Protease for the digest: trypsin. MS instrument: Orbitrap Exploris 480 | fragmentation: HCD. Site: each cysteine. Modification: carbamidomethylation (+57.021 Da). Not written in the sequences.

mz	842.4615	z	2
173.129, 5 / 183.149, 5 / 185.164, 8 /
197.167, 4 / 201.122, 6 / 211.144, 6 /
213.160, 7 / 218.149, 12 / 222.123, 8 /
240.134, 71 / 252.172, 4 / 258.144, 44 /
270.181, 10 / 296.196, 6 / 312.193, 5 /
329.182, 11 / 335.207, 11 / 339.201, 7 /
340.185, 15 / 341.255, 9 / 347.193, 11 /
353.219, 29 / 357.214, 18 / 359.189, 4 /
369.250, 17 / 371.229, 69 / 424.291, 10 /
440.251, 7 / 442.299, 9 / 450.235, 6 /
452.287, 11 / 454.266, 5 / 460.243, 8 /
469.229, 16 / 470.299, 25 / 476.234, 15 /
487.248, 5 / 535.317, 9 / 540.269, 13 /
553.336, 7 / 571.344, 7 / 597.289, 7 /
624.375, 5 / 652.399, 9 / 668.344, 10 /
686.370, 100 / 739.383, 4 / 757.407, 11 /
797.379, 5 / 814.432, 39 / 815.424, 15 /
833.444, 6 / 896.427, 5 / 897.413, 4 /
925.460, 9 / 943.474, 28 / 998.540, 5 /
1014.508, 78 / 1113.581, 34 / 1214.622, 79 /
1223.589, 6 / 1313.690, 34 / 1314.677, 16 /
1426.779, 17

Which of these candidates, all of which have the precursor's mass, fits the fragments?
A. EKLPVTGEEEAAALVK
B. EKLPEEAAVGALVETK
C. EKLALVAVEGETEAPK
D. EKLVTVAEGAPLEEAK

(D)

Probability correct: 0.99
Identified fragments: 183.149: internal PL-CO, 185.164: internal LV-CO, 201.122: y2-NH3, 211.144: internal PL, 213.160: internal LV, 218.149: y2, 240.134: b2-H2O, 258.144: b2, 329.182: y3-H2O, 339.201: internal GAPL, 340.185: internal PLE, 341.255: internal KLV, 347.193: y3, 353.219: b3-H2O, 371.229: b3, 442.299: a4, 452.287: b4-H2O, 469.229: internal PLEE, 470.299: b4, 476.234: y4, 540.269: internal PLEEA, 553.336: b5-H2O, 571.344: b5, 652.399: b6-H2O, 686.370: y6, 757.407: y7, 814.432: y8, 925.460: y9-H2O, 943.474: y9, 998.540: b10, 1014.508: y10, 1113.581: y11, 1214.622: y12, 1313.690: y13, 1426.779: y14